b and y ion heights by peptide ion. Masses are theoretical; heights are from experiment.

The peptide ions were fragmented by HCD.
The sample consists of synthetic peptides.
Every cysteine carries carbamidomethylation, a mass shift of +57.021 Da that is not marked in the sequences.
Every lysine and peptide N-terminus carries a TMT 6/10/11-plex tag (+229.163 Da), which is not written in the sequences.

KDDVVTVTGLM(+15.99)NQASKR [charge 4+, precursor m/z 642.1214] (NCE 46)
[175.119] 0.10 = y(1)
[266.692] 0.02 = y(2)^2+
[294.218] 0.02 = b(1)^2+
[345.727] 0.01 = y(4)^2+
[351.731] 0.15 = b(2)^2+
[409.245] 1.00 = b(3)^2+
[458.779] 0.18 = b(4)^2+
[466.777] 0.03 = y(6)^2+
[508.313] 0.18 = b(5)^2+
[558.837] 0.17 = b(6)^2+
[608.371] 0.05 = b(7)^2+
[619.409] 0.01 = y(3)
[658.895] 0.02 = b(8)^2+
[660.352] 0.08 = y(16)^3+
[687.406] 0.04 = b(9)^2+
[690.446] 0.02 = y(4)
[702.455] 0.02 = b(2)
[743.948] 0.02 = b(10)^2+
[817.482] 0.08 = b(3)
[818.505] 0.04 = y(5)
[916.550] 0.04 = b(4)
[932.547] 0.02 = y(6)
[1116.667] 0.01 = b(6)

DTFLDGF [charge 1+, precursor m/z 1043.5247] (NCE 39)
[166.086] 0.01 = y(1)
[223.108] 0.02 = y(2)
[338.135] 0.01 = y(3)
[345.197] 0.68 = b(1)
[446.245] 0.70 = b(2)
[593.313] 0.86 = b(3)
[706.397] 0.36 = b(4)
[821.424] 1.00 = b(5)
[878.446] 0.11 = b(6)

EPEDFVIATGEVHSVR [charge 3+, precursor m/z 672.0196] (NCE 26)
[175.119] 0.10 = y(1)
[359.213] 0.05 = b(1)
[361.219] 0.15 = y(3)
[392.209] 0.10 = y(7)^2+
[442.733] 0.30 = y(8)^2+
[478.251] 0.30 = y(9)^2+
[498.278] 0.25 = y(4)
[534.793] 0.35 = y(10)^2+
[597.347] 0.15 = y(5)
[700.335] 0.55 = b(4)
[726.389] 0.15 = y(6)
[783.411] 0.65 = y(7)
[827.420] 0.10 = b(13)^2+
[847.404] 0.90 = b(5)
[884.458] 0.70 = y(8)
[946.472] 1.00 = b(6)
[955.496] 0.65 = y(9)
[1059.556] 0.15 = b(7)
[1068.580] 0.30 = y(10)
[1130.593] 0.05 = b(8)

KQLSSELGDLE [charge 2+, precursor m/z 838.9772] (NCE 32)
[148.060] 0.02 = y(1)
[261.145] 0.04 = y(2)
[501.821] 0.04 = b(5)^2+
[566.342] 0.33 = b(6)^2+
[587.428] 0.03 = b(1)
[622.884] 0.16 = b(7)^2+
[651.395] 0.10 = b(8)^2+
[708.909] 1.00 = b(9)^2+
[715.487] 0.02 = b(2)
[765.451] 0.12 = b(10)^2+
[828.571] 0.02 = b(3)
[915.603] 0.02 = b(4)
[1002.635] 0.01 = b(5)
[1131.677] 0.03 = b(6)
[1244.761] 0.01 = b(7)
[1416.810] 0.02 = b(9)

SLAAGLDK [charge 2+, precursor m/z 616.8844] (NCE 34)
[317.202] 0.35 = b(1)
[376.276] 1.00 = y(1)
[430.286] 0.46 = b(2)
[491.303] 0.15 = y(2)
[501.323] 0.42 = b(3)
[572.361] 0.30 = b(4)
[604.387] 0.08 = y(3)
[629.382] 0.12 = b(5)
[661.408] 0.31 = y(4)
[732.445] 0.28 = y(5)
[742.466] 0.09 = b(6)
[803.482] 0.32 = y(6)
[857.493] 0.39 = b(7)
[916.567] 0.09 = y(7)

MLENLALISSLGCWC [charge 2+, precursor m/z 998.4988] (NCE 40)
[179.048] 0.14 = y(1)
[361.211] 0.25 = b(1)
[365.128] 0.21 = y(2)
[474.295] 0.18 = b(2)
[525.158] 0.02 = y(3)
[603.337] 0.30 = b(3)
[717.380] 0.81 = b(4)
[830.464] 0.57 = b(5)
[901.501] 1.00 = b(6)
[1014.586] 0.45 = b(7)
[1127.670] 0.07 = b(8)
[1214.702] 0.02 = b(9)

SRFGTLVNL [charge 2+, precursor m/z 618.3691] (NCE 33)
[132.102] 0.04 = y(1)
[246.145] 0.30 = y(2)
[317.202] 0.01 = b(1)
[339.200] 0.02 = b(4)^2+
[345.213] 0.04 = y(3)
[389.724] 0.06 = b(5)^2+
[446.266] 0.25 = b(6)^2+
[473.303] 0.03 = b(2)
[495.800] 0.54 = b(7)^2+
[552.822] 1.00 = b(8)^2+
[620.372] 0.01 = b(3)
[778.441] 0.02 = b(5)
[891.525] 0.11 = b(6)
[990.593] 0.13 = b(7)
[1104.636] 0.03 = b(8)

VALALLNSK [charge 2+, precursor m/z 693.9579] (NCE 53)
[329.239] 0.87 = b(1)
[376.276] 0.12 = y(1)
[400.276] 1.00 = b(2)
[463.308] 0.12 = y(2)
[513.360] 0.54 = b(3)
[577.351] 0.08 = y(3)
[584.397] 0.41 = b(4)
[690.435] 0.03 = y(4)
[697.481] 0.06 = b(5)
[803.519] 0.01 = y(5)

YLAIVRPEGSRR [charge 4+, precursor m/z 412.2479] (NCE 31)
[175.119] 0.55 = y(1)
[234.461] 0.01 = y(6)^3+
[238.140] 0.82 = y(4)^2+
[286.495] 0.01 = y(7)^3+
[319.518] 0.06 = y(8)^3+
[331.220] 0.01 = y(2)
[351.188] 0.43 = y(6)^2+
[357.212] 0.09 = y(9)^3+
[380.891] 0.08 = y(10)^3+
[393.234] 0.76 = b(1)
[418.252] 0.01 = y(3)
[418.586] 0.10 = y(11)^3+
[429.239] 0.04 = y(7)^2+
[473.308] 0.10 = b(6)^2+
[475.274] 0.07 = y(4)
[478.773] 0.31 = y(8)^2+
[491.291] 0.14 = b(11)^3+
[506.318] 0.81 = b(2)
[521.834] 0.03 = b(7)^2+
[535.315] 0.27 = y(9)^2+
[570.833] 0.49 = y(10)^2+
[577.355] 1.00 = b(3)
[586.355] 0.46 = b(8)^2+
[604.316] 0.01 = y(5)
[614.866] 0.03 = b(9)^2+
[627.375] 0.40 = y(11)^2+
[658.382] 0.04 = b(10)^2+
[690.439] 0.23 = b(4)
[701.369] 0.08 = y(6)
[789.507] 0.03 = b(5)

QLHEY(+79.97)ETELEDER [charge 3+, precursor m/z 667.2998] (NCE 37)
[175.119] 0.67 = y(1)
[304.162] 1.00 = y(2)
[304.690] 0.40 = b(3)^2+
[358.229] 0.29 = b(1)
[369.211] 0.50 = b(4)^2+
[419.188] 0.10 = y(3)
[471.313] 0.45 = b(2)
[490.726] 0.50 = b(5)^2+
[548.231] 0.13 = y(4)
[555.247] 0.33 = b(6)^2+
[605.771] 0.10 = b(7)^2+
[608.372] 0.29 = b(3)
[661.315] 0.70 = y(5)
[670.292] 0.12 = b(8)^2+
[737.414] 0.10 = b(4)
[790.358] 0.15 = y(6)
[791.355] 0.06 = b(10)^2+
[891.405] 0.19 = y(7)
[1020.448] 0.10 = y(8)
[1263.478] 0.07 = y(9)

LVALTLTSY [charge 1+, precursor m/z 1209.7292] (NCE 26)
[343.254] 0.13 = b(1)
[442.323] 0.30 = b(2)
[483.245] 0.01 = y(4)
[513.360] 0.42 = b(3)
[626.444] 0.71 = b(4)
[727.492] 0.84 = b(5)
[768.414] 0.01 = y(7)
[840.576] 0.84 = b(6)
[867.482] 0.01 = y(8)
[941.623] 1.00 = b(7)
[1028.655] 0.33 = b(8)